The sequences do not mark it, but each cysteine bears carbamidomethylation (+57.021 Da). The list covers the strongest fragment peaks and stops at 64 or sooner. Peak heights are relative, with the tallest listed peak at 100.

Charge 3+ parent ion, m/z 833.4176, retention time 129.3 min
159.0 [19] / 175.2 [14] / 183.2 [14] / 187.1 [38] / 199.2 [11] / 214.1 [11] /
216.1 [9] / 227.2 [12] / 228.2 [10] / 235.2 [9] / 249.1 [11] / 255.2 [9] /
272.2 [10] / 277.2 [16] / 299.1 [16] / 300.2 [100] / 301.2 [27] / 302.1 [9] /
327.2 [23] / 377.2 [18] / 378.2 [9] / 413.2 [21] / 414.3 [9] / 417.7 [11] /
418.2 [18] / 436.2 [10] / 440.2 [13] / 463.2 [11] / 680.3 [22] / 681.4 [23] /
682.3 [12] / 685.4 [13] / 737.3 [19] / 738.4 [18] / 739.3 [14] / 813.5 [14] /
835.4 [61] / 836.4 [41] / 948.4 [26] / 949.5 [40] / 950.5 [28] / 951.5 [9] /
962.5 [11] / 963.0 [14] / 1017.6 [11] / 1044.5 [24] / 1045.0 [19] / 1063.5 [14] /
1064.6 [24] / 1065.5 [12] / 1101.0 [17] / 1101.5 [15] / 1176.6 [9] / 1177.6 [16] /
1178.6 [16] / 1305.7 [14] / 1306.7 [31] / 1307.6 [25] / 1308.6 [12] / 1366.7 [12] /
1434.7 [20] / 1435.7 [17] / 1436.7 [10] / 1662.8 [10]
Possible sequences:
* DAILYYVNLKELDNPGPFTCR (prob. 99%)
Modified residues: only the fixed ones
Formula: C113H172N28O34S
Mass error: -0.1 ppm
Explained intensity: 32%
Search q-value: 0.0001
Source protein: Alpha-1B-glycoprotein (A1bg, Q19LI2)
Observed mass: 2497.231 Da
Fragment assignments:
mz,ion
175.2,y1
436.2,y3
680.3,y5
737.3,y6
417.7,y7++
948.4,y8
1063.5,y9
1176.6,y10
1305.7,y11
962.5,y16++
187.1,b2
300.2,b3
413.2,b4
949.5,b17-H2O++
159.0,a2
272.2,a3

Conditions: Organism(s): Mus musculus. Peptides were generated by digestion with trypsin. Fragment m/z values are accurate only to about 0.5.